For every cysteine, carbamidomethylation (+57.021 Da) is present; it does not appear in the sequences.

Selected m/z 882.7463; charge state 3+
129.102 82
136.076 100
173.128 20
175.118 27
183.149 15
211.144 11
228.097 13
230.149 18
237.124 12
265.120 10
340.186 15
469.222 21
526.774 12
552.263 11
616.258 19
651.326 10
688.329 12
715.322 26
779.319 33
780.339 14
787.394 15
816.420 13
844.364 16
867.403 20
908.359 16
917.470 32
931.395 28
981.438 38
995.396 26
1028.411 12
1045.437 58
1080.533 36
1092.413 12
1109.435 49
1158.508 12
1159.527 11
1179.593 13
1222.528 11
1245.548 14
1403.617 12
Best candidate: YTKPIEGAGYVGTSINSEYM(ox)FM(ox)R
Confidence in the match: 0.99
Calculated monoisotopic mass: 2645.2142 Da
Mass error: +1.1 ppm
Cleavages seen: 12 of 22
Neutral mass: 2645.217 Da
Interpreted peaks: 136.076 = imm Y, 175.118 = y1, 183.149 = internal PI-CO, 211.144 = internal PI, 230.149 = internal TK, 237.124 = a2, 265.120 = b2, 340.186 = internal PIE, 469.222 = y3, 616.258 = y4, 715.322 = y5-CH4SO, 779.319 = y5, 844.364 = y6-CH4SO, 908.359 = y6, 917.470 = b9, 931.395 = y7-CH4SO, 995.396 = y7, 1045.437 = y8-CH4SO, 1080.533 = b10, 1092.413 = y8-NH3, 1109.435 = y8, 1179.593 = b11, 1222.528 = y9, 1245.548 = y10-CH4SO, 1403.617 = y12-CH4SO

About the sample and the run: The sample was digested using trypsin. The spectra come from Q Exactive, and fragmentation was by HCD.